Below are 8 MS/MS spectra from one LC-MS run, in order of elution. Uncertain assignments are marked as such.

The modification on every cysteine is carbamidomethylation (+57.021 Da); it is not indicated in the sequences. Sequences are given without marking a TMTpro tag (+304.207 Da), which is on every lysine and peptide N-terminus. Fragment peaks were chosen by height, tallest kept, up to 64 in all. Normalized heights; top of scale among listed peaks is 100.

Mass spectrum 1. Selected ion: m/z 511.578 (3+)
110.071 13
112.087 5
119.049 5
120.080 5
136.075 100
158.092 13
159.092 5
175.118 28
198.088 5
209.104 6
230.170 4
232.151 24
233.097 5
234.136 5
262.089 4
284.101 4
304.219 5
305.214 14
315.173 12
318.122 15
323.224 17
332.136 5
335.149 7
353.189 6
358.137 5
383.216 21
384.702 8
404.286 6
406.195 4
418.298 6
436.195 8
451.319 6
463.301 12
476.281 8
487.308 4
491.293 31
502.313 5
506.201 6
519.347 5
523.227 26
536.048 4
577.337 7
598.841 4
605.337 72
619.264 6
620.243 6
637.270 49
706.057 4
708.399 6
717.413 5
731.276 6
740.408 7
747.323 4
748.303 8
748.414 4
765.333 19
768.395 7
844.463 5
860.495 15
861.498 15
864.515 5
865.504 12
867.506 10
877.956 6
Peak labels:
- 112.087: immonium R-NH3
- 136.075: immonium Y
- 158.092: y1-NH3
- 159.092: immonium W
- 175.118: y1
- 305.214: tag ion
- 318.122: y2-NH3
- 335.149: y2
- 436.195: y3
- 463.301: a1
- 491.293: b1
- 506.201: y4-NH3
- 523.227: y4
- 577.337: a2
- 605.337: b2
- 619.264: y5-H2O
- 620.243: y5-NH3
- 637.270: y5
- 740.408: a3
- 747.323: y6-H2O
- 748.303: y6-NH3
- 765.333: y6
- 768.395: b3
Rank 1: WNYQNSTCR
Confidence: 99%
Calculated mass: 1531.7163 Da | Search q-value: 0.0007

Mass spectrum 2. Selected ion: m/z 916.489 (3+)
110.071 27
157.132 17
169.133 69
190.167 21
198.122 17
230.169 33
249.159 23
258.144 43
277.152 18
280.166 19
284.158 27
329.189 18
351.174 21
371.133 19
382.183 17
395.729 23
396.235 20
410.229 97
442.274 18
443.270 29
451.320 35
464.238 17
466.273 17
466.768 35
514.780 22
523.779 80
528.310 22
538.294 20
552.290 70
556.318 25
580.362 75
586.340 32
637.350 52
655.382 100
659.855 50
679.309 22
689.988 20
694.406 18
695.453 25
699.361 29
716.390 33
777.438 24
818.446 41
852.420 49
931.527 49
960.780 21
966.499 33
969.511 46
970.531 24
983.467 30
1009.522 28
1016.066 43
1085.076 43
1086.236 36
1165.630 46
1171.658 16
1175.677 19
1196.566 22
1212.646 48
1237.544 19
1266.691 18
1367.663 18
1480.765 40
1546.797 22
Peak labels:
- 110.071: immonium H
- 284.158: int PVS
- 442.274: b1
- 451.320: y1
- 466.273: b5(2+)
- 514.780: b6-H2O(2+)
- 523.779: b6(2+)
- 552.290: b7(2+)
- 556.318: b2
- 580.362: y2
- 655.382: b3
- 694.406: y3
- 777.438: y4-H2O
- 818.446: b4
- 931.527: b5
- 969.511: y6
- 1165.630: y8
- 1266.691: y9
- 1480.765: b10
Rank 1: HNVYIN[+0.9840]GITYTPVSSTNEK with an M+1 precursor
Confidence: 90%
Calculated mass: 2745.4471 Da

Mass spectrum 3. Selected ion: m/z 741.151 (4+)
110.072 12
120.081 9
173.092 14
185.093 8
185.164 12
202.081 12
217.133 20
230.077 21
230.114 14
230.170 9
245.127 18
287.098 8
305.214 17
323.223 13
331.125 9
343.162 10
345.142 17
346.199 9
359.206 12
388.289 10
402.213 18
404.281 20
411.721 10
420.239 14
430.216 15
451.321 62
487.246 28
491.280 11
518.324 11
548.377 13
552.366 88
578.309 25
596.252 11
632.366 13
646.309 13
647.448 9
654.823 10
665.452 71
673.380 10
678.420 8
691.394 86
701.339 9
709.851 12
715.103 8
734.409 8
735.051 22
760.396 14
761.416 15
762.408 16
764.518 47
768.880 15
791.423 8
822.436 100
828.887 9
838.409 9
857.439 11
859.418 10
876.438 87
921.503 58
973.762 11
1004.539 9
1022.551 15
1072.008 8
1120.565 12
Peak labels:
- 120.081: immonium F
- 305.214: tag ion
- 404.281: b1
- 451.321: y1
- 518.324: b2
- 552.366: y2
- 632.366: b3
- 647.448: y3-H2O
- 665.452: y3
- 761.416: b4
- 764.518: y4
- 859.418: b5-NH3
- 876.438: b5
- 1120.565: b7
Rank 1: VNNEDPFRSATSSSVSN[+0.9840]VVITK with an M+1 precursor
Confidence: 85%
Also possible: VNNEDPFRSATSSSVSNVVITK with an M+2 precursor, probability 5%
Deamidation and a 13C precursor both add about 1 Da.
Calculated mass: 2959.5748 Da

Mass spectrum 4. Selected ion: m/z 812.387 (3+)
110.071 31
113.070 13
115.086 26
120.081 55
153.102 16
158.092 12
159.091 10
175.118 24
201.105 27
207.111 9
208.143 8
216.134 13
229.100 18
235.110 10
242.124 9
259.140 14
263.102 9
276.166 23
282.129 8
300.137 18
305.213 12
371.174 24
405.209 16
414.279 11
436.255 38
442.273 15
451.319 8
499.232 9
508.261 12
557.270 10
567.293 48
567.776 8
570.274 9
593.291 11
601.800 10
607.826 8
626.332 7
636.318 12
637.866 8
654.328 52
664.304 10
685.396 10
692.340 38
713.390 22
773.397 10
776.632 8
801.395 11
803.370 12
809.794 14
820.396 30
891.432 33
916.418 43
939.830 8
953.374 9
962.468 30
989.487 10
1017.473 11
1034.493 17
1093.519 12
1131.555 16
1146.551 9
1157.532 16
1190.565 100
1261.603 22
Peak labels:
- 120.081: immonium F
- 158.092: y1-NH3
- 175.118: y1
- 201.105: int PM-CO
- 207.111: int SF-CO
- 229.100: int PM
- 235.110: int SF
- 259.140: y2-NH3
- 263.102: int FD
- 276.166: y2
- 300.137: int APM
- 305.213: tag ion
- 371.174: int APMA
- 405.209: y3
- 436.255: b1
- 499.232: int PMAAQ
- 567.293: b2
- 626.332: a3
- 636.318: b3-H2O
- 654.328: b3
- 692.340: y6
- 773.397: a4
- 801.395: b4
- 803.370: y7-NH3
- 820.396: y7
- 891.432: y8
- 916.418: b5
- 962.468: y9
- 1017.473: b6
- 1093.519: y10
- 1190.565: y11
- 1261.603: y12
Rank 1: MMSFDTRAPMAAQGMVETR with an M+1 precursor
Confidence: 90%
Calculated mass: 2433.1598 Da | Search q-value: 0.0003

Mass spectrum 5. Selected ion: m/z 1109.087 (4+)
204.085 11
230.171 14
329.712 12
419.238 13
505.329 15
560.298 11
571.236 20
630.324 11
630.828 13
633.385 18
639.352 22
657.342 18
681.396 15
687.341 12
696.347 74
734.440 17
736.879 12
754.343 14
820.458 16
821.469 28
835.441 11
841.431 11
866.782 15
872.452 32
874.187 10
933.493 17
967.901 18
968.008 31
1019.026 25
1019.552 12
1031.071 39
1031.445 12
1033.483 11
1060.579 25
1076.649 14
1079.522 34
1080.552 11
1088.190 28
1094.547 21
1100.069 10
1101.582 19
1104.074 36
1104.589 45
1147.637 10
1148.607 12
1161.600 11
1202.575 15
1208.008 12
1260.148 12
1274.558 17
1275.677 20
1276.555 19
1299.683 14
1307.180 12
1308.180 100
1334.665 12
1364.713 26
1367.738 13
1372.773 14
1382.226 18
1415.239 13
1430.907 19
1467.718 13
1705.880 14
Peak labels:
- 505.329: b2
- 571.236: int PTEEGG
- 633.385: b3
- 734.440: b4
- 821.469: b5
- 872.452: y23(3+)
- 1019.026: y17(2+)
- 1019.552: b7
- 1104.074: y19(2+)
- 1104.589: prec-NH3(4+)
- 1148.607: b8
- 1161.600: y20(2+)
- 1275.677: y10
- 1308.180: y23(2+)
- 1334.665: b10
- 1364.713: y24(2+)
- 1415.239: y25(2+)
Rank 1: SIQTSPTEEGGVLTLPPVDGLPGRPPCPPGAESGPQTK with an M+1 precursor
Confidence: 90%
Calculated mass: 4431.3241 Da | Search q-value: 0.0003

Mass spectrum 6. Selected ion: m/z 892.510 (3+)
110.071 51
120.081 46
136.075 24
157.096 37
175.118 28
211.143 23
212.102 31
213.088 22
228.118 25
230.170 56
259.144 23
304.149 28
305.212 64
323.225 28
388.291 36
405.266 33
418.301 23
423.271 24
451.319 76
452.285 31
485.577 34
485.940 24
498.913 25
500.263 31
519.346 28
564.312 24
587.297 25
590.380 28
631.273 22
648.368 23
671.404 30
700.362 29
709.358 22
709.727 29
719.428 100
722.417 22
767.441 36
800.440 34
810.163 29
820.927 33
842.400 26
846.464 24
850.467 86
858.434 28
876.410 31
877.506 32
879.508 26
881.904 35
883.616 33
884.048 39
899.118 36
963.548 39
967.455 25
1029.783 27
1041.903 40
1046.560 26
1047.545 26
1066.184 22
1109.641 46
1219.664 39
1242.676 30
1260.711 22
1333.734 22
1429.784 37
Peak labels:
- 305.212: tag ion
- 451.319: y1
- 519.346: b2
- 590.380: b3
- 671.404: y6(2+)
- 719.428: b4
- 850.467: b5
- 883.616: y2
- 963.548: b6
- 1333.734: b9
Rank 1: TLAEMLLQEAEEEKK with an M+1 precursor
Confidence: 99%
Calculated mass: 2673.5081 Da | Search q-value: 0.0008

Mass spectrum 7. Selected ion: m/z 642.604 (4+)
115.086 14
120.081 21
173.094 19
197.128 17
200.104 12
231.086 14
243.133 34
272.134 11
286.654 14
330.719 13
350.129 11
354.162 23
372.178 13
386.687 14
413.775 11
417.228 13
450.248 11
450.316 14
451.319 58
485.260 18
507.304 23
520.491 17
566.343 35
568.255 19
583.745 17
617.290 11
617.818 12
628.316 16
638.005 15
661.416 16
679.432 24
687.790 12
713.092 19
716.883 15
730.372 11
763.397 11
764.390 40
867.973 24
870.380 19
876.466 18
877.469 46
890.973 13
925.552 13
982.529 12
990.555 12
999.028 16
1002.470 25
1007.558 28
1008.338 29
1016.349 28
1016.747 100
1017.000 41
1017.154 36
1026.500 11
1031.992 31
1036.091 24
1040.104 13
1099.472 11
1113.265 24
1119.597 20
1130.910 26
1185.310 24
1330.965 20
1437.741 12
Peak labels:
- 451.319: y1
- 566.343: y2
- 661.416: y3-H2O
- 679.432: y3
- 764.390: b4
- 877.469: b5
- 990.555: b6
- 1119.597: b7
Rank 1: EWSGLLEELARN[+0.9840]GQIDK
Confidence: 80%
Also possible: anything else, probability 20%

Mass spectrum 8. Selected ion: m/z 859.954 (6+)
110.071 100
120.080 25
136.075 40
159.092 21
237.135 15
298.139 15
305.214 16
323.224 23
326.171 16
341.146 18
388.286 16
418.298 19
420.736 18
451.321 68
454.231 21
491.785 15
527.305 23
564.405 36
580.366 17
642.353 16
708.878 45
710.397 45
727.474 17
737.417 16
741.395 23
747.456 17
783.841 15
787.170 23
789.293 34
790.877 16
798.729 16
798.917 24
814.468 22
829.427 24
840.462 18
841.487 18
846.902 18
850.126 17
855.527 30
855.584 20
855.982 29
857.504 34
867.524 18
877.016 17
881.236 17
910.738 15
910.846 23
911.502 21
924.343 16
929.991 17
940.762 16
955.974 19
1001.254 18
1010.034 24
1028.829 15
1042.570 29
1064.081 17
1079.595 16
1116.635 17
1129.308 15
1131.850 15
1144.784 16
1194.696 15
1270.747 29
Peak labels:
- 110.071: immonium H
- 120.080: immonium F
- 136.075: immonium Y
- 159.092: immonium W
- 305.214: tag ion
- 326.171: int DPI
- 341.146: int PQD
- 451.321: y1
- 454.231: int PQDI
- 491.785: b6(2+)
- 527.305: b7(2+)
- 564.405: y2
- 642.353: b9-H2O(2+)
- 708.878: b10(2+)
- 727.474: y3
- 798.917: b12-H2O(2+)
- 855.527: y4
Rank 1: VVHQDVAFTDPTLDSTEINVPQDILGIWVDPIDSTYQYIK with an M+1 precursor
Confidence: 60%
Also possible: anything else, probability 40%

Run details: The sample derives from Homo sapiens. Experimental condition: run type: fraction series; material: spinal cord tissue; extract: high-pH reversed-phase peptide fraction; fraction: 86. Protease: trypsin. Recorded with HCD fragmentation (instrument: Orbitrap Astral).